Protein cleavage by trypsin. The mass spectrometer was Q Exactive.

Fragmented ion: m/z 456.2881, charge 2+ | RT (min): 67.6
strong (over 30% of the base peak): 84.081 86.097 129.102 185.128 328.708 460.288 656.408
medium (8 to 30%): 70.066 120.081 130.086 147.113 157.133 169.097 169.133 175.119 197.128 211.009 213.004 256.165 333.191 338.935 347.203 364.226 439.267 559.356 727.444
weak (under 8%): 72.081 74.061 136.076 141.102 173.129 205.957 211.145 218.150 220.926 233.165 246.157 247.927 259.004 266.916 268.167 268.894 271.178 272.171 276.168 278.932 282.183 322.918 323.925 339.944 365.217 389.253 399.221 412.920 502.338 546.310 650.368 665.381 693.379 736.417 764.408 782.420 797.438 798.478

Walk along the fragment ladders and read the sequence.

The precursor, m/z 456.2881 with charge state 2+, has neutral mass 910.562 Da.

y series read C-terminus first; origin at water plus a proton (19.018):
y1 175.119: +156.101 = R
y2 246.157: +71.038 = A
y3 347.203: +101.046 = T
y4 460.288: +113.085 = L/I
y5 559.356: +99.068 = V
y6 656.408: +97.052 = P
y7 727.444: +71.036 = A
y8 798.478: +71.034 = A
Delta mass, final y ion to intact peptide (MH+): 113.09 = L/I

b ladder (N-terminus first), start = proton (1.007):
b2 185.128: +184.121 = possibly A + L/I (order not shown)
b3 256.165: +71.037 = A

So the match is LAAPVLTAR, and its mass works out to 910.560 Da. The steps do not tell L from I, so the letters chosen there are not shown by the ladders.

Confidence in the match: 0.99
Labelled peaks: 86.10: imm. L/I | 185.13: b2 | 328.71: y6^2 | 656.41: y6 | 460.29: y4 | 157.13: a2 | 175.12: y1 | 70.07: imm. P | 169.13: internal PV-CO | 559.36: y5 | 727.44: y7 | 197.13: internal PV | 347.20: y3 | 169.10: internal AP | 256.17: b3 | 364.23: y7^2 | 141.10: internal AP-CO | 798.48: y8 | 72.08: imm. V | 74.06: imm. T | 271.18: y5-H2O^2 | 268.17: internal APV | 246.16: y2